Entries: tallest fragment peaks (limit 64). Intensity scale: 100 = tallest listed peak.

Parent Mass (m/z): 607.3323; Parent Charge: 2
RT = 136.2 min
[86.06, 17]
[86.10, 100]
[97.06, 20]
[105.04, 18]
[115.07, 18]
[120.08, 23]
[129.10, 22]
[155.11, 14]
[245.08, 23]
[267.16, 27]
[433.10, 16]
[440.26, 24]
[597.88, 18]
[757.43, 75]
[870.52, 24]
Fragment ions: L/I immonium 86.10, F immonium 120.08, b(2) 245.08, y(4) 440.26, y(7) 757.43, y(8) 870.52
Peptide: EDVLGFLPAPR
Est. probability: 90%
Monoisotopic mass: 1212.6503 Da
Precursor mass error: -0.2 ppm
Neutral mass: 1212.650 Da

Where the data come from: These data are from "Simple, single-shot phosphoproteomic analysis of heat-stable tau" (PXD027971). Organisms in this study: Macaca mulatta and Rattus norvegicus. The proteins had been digested by trypsin. Mass spectrometer: Q Exactive.